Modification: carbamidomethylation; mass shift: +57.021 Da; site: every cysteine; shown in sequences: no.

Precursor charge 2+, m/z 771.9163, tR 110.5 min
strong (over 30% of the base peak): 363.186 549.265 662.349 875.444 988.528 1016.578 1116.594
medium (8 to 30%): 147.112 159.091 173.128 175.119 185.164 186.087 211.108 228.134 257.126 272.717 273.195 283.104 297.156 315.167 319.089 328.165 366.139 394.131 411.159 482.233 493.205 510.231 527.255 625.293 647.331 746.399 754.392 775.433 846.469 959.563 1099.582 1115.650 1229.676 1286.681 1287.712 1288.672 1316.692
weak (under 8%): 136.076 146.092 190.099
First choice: AGQGNVGLALLWSEK
Assignment confidence: 0.99
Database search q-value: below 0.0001 | Protein's organism: Homo sapiens | Precursor neutral mass: 1541.818 Da | Stretches of unproven order: A1-Q3, G7-L8, S13-E14
Ion assignments: {"1016.578": "y9", "549.265": "y4", "662.349": "y5", "363.186": "y3", "846.469": "y7", "1229.676": "y11", "1115.650": "y10", "411.159": "b5-17", "775.433": "y6", "510.231": "b6-17", "527.255": "b6", "159.091": "W immonium", "186.087": "GQ internal", "257.126": "b3", "147.112": "y1"}

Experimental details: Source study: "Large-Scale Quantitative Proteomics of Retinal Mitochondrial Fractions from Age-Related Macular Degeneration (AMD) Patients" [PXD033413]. Source species: Homo sapiens. Experimental condition: material: retinal pigment epithelium, organelle-enriched fraction; clinical group: no AMD (Minnesota Grading System stage 1). Proteins were cut into peptides with trypsin. Data acquired on Orbitrap Fusion Lumos.